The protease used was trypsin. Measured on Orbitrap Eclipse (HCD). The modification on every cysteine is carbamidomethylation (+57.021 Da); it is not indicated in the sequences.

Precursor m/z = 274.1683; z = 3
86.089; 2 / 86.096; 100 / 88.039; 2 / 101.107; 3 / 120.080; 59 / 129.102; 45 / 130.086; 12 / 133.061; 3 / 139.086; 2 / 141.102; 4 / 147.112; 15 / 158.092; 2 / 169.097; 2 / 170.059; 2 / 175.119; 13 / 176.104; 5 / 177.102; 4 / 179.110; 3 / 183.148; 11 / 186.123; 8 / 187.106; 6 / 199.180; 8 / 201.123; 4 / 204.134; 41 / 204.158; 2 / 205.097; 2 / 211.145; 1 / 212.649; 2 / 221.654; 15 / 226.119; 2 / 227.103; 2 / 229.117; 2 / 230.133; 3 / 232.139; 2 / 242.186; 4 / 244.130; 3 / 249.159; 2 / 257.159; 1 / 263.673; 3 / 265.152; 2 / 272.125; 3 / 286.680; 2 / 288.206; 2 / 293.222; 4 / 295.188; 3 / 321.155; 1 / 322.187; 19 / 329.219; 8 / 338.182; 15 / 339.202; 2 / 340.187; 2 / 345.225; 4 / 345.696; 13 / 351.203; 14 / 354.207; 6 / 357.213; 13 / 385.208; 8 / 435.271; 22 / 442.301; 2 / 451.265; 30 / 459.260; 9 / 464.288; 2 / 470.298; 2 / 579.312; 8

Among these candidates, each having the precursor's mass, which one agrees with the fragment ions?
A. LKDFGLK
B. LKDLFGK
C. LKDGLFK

LKDLFGK (B). b and y ions matched to peaks: 7 for A, 11 for B and 8 for C.

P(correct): 99%
Identified fragments: imm L/I = 86.10, imm F = 120.08, y1-H2O = 129.10, y2 = 204.13, y1 = 147.11, y3 = 351.20, y6-NH3²⁺ = 345.70, b3 = 357.21, y1-NH3 = 130.09, a3 = 329.22, y2-H2O = 186.12, y5 = 579.31, y2-NH3 = 187.11, y6²⁺ = 354.21, y3²⁺ = 176.10, DL-CO internal = 201.12, FG-CO internal = 177.10, b2 = 242.19, KD internal = 244.13, b3²⁺ = 179.11, imm K = 101.11, y4 = 464.29, a4 = 442.30, b3-H2O = 339.20, b4 = 470.30, DL internal = 229.12, b3-NH3 = 340.19, FG internal = 205.10, imm D = 88.04